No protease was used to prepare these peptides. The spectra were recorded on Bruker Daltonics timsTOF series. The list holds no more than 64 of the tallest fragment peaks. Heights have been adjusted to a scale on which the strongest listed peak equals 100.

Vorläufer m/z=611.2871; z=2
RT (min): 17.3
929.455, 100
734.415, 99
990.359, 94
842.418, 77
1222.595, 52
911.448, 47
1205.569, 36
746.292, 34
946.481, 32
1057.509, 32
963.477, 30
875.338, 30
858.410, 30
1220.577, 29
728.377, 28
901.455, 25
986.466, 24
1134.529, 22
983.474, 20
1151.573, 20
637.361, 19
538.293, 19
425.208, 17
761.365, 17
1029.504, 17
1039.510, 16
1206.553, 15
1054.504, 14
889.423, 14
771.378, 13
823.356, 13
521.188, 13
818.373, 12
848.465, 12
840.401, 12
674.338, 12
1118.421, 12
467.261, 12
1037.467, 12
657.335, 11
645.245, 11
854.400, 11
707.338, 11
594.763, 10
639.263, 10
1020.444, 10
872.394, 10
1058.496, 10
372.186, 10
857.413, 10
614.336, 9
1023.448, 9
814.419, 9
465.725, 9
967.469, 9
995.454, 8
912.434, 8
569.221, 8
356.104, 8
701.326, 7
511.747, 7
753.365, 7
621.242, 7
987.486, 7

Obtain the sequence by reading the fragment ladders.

The 2+ precursor at m/z 611.2871 corresponds to a neutral mass of 1220.560 Da.

y series, C-terminal end first, starting from the mass of water plus a proton (19.018):
y? 425.208: +406.190 = an open gap
y? 538.293: +113.085 = L/I
y? 637.361: +99.068 = V
y? 734.415: +97.054 = P
y? 848.465: +114.050 = N
y? 963.477: +115.012 = D
Gap between the last y ion and the whole peptide (MH+): 258.09 = possibly E + E

The steps fix [258.09]DNPVL[406.190], where a mass stands for residues that they leave open. I and L are not distinguished.

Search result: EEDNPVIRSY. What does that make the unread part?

- EE: calculated 258.085, observed 258.09
- RSY: calculated 406.196, observed 406.190
The whole peptide comes to 1220.567 Da, against 1220.560 measured.

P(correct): 0.99
Peak assignments: 425.208 y3, 538.293 y4, 637.361 y5, 734.415 y6, 848.465 y7, 963.477 y8, 356.104 b3-H2O, 1023.448 b9-NH3, 511.747 b9-H2O(2+)
Apparently also in the isolation window: APAARFNNSQF (2+, m/z 611.80): 467.261 b5, 614.336 b6, 728.377 b7, 842.418 b8, 912.434 y7, 929.455 b9, 1054.504 y9, 1057.509 b10